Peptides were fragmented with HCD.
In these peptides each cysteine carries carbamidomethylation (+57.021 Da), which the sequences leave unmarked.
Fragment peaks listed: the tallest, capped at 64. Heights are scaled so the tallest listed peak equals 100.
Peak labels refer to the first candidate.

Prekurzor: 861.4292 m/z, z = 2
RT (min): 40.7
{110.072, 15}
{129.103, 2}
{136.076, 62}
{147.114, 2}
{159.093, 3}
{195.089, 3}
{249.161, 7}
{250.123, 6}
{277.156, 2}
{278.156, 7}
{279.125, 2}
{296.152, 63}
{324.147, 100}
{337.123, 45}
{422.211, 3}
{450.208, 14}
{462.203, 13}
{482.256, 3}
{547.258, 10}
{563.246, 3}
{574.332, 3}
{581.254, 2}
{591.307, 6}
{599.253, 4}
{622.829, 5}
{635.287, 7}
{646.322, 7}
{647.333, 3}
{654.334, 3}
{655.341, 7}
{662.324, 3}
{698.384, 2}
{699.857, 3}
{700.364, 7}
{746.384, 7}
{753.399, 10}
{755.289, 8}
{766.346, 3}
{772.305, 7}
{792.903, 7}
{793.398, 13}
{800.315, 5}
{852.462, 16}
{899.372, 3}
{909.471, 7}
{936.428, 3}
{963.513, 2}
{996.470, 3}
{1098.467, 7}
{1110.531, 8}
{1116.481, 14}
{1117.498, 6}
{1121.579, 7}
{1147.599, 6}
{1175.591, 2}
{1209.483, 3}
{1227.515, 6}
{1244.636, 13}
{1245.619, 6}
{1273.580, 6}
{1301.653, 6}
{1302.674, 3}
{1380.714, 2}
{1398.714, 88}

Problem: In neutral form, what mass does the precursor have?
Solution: It is 1720.844 Da, since (m/z − 1.00728) × 2 gives that value.

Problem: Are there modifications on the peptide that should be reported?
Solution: No, none to report.

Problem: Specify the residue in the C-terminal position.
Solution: Lysine (K)

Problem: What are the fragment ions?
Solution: 147.114 (y1); 278.156 (y2); 547.258 (y5); 646.322 (y6); 963.513 (y9); 482.256 (y9 2+); 1147.599 (y11); 1244.636 (y12); 622.829 (y12 2+); 1301.653 (y13); 1398.714 (y14); 699.857 (y14 2+); 792.903 (y15 2+); 324.147 (b2); 1175.591 (b11); 129.103 (y1-H2O); 1380.714 (y14-H2O); 296.152 (a2); 110.072 (imm H); 159.093 (imm W); 793.398 (y15 2+ isotope)

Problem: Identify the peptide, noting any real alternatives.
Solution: HWPGPPSFAVVGPDMK
Conf.: 99%